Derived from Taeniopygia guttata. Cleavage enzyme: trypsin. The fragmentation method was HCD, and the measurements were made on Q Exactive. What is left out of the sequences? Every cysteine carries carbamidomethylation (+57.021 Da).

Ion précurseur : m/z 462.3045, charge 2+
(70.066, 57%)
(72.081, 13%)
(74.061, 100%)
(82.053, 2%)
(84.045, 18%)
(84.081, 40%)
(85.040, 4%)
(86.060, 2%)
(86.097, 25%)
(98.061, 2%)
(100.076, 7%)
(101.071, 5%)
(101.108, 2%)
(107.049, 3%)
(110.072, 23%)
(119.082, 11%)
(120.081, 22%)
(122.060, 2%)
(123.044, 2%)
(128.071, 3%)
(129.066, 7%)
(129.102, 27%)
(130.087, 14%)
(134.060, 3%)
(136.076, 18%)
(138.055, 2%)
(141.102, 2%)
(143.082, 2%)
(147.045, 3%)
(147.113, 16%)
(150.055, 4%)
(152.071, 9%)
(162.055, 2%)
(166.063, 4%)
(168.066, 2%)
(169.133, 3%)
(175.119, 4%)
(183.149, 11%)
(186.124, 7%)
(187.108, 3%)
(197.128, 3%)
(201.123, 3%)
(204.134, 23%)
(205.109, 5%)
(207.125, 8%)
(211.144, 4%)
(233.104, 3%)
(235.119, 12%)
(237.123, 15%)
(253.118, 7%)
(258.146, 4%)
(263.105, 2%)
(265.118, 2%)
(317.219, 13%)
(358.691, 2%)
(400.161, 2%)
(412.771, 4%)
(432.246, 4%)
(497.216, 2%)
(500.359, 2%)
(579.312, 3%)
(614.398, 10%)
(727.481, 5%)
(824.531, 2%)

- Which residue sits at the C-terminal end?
  Arginine, R.

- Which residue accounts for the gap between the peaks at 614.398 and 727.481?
  The residue matching the gap of 113.083 is leucine or isoleucine (L/I), residue mass 113.084.

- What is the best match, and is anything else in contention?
  - VPINLVLR (99%)

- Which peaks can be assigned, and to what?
  70.066 [P immonium]; 72.081 [V immonium]; 86.097 [L/I immonium]; 169.133 [a(2)]; 175.119 [y(1)]; 197.128 [b(2)]; 412.771 [y(7)^2]; 500.359 [y(4)]; 614.398 [y(5)]; 727.481 [y(6)]; 824.531 [y(7)]